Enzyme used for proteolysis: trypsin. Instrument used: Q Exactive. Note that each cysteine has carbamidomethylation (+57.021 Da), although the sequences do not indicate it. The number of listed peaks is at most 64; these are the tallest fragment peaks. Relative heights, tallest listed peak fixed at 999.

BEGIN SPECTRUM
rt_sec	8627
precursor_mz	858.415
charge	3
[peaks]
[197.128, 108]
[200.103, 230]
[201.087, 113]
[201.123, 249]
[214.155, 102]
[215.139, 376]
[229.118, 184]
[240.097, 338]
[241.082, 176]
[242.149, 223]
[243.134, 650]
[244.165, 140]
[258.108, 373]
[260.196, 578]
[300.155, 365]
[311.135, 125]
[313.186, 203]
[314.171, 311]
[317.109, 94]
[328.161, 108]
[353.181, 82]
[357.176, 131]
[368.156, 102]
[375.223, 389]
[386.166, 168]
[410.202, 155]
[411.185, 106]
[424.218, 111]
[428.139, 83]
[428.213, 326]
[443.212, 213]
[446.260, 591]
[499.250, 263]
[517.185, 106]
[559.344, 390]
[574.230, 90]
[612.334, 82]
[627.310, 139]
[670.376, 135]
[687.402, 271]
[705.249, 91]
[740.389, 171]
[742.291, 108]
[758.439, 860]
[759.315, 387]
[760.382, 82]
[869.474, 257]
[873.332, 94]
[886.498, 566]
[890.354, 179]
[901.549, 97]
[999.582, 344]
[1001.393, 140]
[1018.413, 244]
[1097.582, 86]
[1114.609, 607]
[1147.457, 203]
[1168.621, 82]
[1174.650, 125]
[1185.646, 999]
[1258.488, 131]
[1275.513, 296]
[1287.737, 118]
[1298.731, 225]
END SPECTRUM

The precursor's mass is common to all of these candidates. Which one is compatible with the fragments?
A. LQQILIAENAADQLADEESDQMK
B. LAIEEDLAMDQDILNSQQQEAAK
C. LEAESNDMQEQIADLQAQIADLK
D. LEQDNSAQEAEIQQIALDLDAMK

C, namely LEAESNDMQEQIADLQAQIADLK.

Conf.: 0.99
Peak annotations:
internal-QA	200.103
internal-EA	201.087
internal-DL-CO	201.123
internal-QI-CO	214.155
a2	215.139
internal-DL	229.118
internal-QE-H2O	240.097
internal-QI	242.149
b2	243.134
internal-QE	258.108
y2	260.196
internal-IAD	300.155
internal-QIA	313.186
b3	314.171
internal-SND	317.109
internal-QAQ	328.161
internal-DLQ	357.176
internal-QEQ-H2O	368.156
y3	375.223
internal-QEQ	386.166
internal-QIAD	428.213
b4	443.212
y4	446.260
internal-QEQI	499.250
y5	559.344
y6-NH3	670.376
y6	687.402
b7-NH3	742.291
y7	758.439
b7	759.315
y8-NH3	869.474
b8-NH3	873.332
y8	886.498
b8	890.354
y9	999.582
b9-NH3	1001.393
b9	1018.413
y10-NH3	1097.582
y10	1114.609
b10	1147.457
y11-NH3	1168.621
y11	1185.646
b11-NH3	1258.488
b11	1275.513
y12	1298.731